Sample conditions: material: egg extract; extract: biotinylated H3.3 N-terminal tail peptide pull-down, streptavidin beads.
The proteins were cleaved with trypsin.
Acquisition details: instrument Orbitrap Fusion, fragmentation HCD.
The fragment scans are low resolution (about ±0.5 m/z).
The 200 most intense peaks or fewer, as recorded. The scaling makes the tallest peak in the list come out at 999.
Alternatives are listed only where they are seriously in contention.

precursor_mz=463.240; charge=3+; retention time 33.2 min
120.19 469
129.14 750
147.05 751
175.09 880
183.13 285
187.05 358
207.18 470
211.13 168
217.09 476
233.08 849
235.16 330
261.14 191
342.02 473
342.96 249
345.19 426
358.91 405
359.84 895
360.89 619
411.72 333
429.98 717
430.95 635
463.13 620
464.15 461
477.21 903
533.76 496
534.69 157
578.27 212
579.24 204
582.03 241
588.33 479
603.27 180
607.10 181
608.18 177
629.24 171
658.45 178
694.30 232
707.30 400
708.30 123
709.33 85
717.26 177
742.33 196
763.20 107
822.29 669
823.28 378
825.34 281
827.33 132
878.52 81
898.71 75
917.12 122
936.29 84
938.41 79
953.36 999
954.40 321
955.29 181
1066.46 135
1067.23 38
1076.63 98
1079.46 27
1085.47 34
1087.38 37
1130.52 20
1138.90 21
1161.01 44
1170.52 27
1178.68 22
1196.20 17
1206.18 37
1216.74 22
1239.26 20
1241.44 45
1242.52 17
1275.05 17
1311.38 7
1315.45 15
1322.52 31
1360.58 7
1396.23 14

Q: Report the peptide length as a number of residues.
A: 11 residues.

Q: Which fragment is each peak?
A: 147.05 = y1 +K, 578.27 = y4 +FKR, 707.30 = y5 +E, 822.29 = y6 +D, 411.72 = y6 2+, 953.36 = y7 +M, 477.21 = y7 2+, 1066.46 = y8 +I, 533.76 = y8 2+, 607.10 = y9 2+ +F, 175.09 = b2 +SS, 1085.47 = b9, 1241.44 = b10 +R, 708.30 = y5 isotope, 823.28 = y6 isotope, 954.40 = y7 isotope, 1242.52 = b10 isotope

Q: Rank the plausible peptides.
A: {"SSFIMDEFKRK": 0.99}

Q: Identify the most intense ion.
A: The identity of the m/z 953.36 peak is y7: the last 7 residues (MDEFKRK), charge 1+.

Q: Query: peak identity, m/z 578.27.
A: That's y4 at m/z 578.27, in other words the last 4 residues (FKRK), charge 1+.